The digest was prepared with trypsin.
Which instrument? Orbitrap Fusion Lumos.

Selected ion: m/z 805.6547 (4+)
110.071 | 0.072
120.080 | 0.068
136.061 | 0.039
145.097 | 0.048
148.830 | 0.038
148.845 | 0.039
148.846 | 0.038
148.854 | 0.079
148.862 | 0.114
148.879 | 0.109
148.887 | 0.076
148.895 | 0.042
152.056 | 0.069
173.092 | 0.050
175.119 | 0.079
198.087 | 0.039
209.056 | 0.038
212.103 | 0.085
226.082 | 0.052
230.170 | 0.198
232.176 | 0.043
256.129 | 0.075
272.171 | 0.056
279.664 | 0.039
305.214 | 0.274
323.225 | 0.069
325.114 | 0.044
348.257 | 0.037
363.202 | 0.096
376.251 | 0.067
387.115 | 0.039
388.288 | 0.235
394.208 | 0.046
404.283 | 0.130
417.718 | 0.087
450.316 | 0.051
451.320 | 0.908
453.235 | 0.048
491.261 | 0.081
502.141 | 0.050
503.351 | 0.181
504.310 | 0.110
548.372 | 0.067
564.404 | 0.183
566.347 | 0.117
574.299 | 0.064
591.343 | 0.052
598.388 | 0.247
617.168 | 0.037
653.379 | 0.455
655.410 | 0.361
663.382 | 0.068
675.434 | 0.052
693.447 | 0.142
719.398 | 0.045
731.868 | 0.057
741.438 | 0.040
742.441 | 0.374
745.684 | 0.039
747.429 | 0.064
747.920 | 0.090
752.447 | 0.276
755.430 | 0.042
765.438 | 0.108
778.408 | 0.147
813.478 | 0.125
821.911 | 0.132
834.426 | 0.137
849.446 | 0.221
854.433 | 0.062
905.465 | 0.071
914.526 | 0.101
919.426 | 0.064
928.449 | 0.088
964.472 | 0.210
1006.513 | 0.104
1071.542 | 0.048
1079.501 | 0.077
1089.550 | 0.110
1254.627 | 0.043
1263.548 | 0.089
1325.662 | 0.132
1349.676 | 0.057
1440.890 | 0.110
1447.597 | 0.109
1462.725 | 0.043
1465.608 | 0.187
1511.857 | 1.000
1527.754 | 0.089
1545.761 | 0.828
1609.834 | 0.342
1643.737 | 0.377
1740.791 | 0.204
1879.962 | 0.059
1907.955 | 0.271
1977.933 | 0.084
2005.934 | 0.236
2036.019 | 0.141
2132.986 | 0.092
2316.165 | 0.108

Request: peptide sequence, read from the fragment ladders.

The precursor appears at m/z 805.6547 with charge 4+; its neutral mass is 3218.590 Da.

y series, C-terminal end first, starting from the mass of water plus a proton (19.018):
y1 451.320: +432.302 = K(+304.21)
y2 598.388: +147.068 = F
y3 655.410: +57.022 = G
y4 742.441: +87.031 = S
y5 813.478: +71.037 = A
y6 914.526: +101.048 = T
MH+ exceeds the last y ion by 2305.07, corresponding to a gap of unknown composition

With a proton (1.007) as the starting point, the b ladder from the N-terminus reads:
b1 376.251: +375.244 = A with the terminal +304.21
b2 504.310: +128.059 = Q
b3 591.343: +87.033 = S
b4 719.398: +128.055 = Q
b5 834.426: +115.028 = D
b6 905.465: +71.039 = A
b7 1006.513: +101.048 = T
b9 1254.627: +248.114 = a gap that fits F + T (order open)
b10 1325.662: +71.035 = A
b11 1462.725: +137.063 = H
b12 1643.737: +181.012 = T(+79.97)
b13 1740.791: +97.054 = P
b? 2005.934: +265.143 = a gap of unknown composition

b 2005.934 plus y 914.526 differs from the neutral mass plus two protons by 300.14 = a gap of unknown composition

Reading, N- to C-terminus: [+304.2071]-AQSQDAT{248.114}AHT[+79.9663]P{265.143}{300.14}TASGFK[+304.2071] (unresolved stretches are given as masses).

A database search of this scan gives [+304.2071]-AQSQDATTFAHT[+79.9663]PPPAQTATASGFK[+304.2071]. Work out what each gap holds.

- TF: calculated 248.116, observed 248.114
- PPA: calculated 265.143, observed 265.143
- QTA: calculated 300.143, observed 300.14
Peptide mass: 3218.589 Da (calculated).

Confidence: 99%
Fragment assignments: {"110.071": "immonium H", "120.080": "immonium F", "145.097": "int(AT-CO)", "173.092": "int(AT)", "305.214": "cleaved tag", "348.257": "a1", "363.202": "int(PPPA)", "376.251": "b1", "394.208": "int(PPAQ)", "451.320": "y1", "491.261": "int(PPPAQ)", "504.310": "b2", "591.343": "b3", "598.388": "y2", "655.410": "y3", "719.398": "b4", "731.868": "b11²⁺", "742.441": "y4", "813.478": "y5", "821.911": "b13-H3PO4²⁺", "834.426": "b5", "905.465": "b6", "914.526": "y6", "919.426": "b14²⁺", "1006.513": "b7", "1089.550": "b8-H2O", "1254.627": "b9", "1325.662": "b10", "1462.725": "b11", "1545.761": "b12-H3PO4", "1643.737": "b12", "1740.791": "b13", "1907.955": "b16-H3PO4", "1977.933": "a16", "2005.934": "b16", "2036.019": "b17-H3PO4"}